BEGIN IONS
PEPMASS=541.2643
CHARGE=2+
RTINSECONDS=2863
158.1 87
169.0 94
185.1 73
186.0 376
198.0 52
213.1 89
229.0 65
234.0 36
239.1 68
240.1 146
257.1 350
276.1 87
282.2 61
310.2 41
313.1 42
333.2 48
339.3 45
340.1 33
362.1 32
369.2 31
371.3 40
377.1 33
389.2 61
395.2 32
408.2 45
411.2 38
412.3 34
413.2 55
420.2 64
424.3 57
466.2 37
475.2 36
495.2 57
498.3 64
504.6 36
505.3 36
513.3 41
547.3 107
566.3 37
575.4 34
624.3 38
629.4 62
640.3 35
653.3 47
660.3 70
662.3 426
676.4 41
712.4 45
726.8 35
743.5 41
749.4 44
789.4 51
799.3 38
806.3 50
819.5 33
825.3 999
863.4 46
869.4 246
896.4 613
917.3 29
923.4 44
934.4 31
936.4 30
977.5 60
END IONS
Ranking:
  NAAYDSAIEK - 99%
Modifications: none | Elemental formula: C46H72N12O18 | Monoisotopic mass: 1080.5088 Da | Precursor error: +4.9 ppm | Intensity explained: 63% | Backbone bonds with an ion: 6 of 9 | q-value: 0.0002 | Measured neutral mass: 1080.514 Da | Residues whose order the peaks leave open: N1-A2, S6-A7, E9-K10
Identified fragments: {"a2": 158.1, "b2-NH3": 169.0, "b2": 186.0, "a3": 229.0, "b3-H2O": 239.1, "b3-NH3": 240.1, "b3": 257.1, "y2": 276.1, "y3-H2O": 371.3, "y3": 389.2, "y7(2+)": 413.2, "b4": 420.2, "y5": 547.3, "y6": 662.3, "b8-NH3": 789.4, "b8": 806.3, "y7": 825.3, "y8": 896.4, "b9-H2O": 917.3}

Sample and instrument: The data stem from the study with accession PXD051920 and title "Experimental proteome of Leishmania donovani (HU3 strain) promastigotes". organism=Leishmania donovani. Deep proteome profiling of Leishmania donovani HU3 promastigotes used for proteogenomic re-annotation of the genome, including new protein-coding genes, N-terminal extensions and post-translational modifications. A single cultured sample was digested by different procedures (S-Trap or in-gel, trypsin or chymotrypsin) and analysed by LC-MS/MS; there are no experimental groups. Digestion protease: trypsin. Acquisition was done on LTQ Orbitrap Velos. Low-resolution MS/MS; allow 0.5 m/z on fragment masses.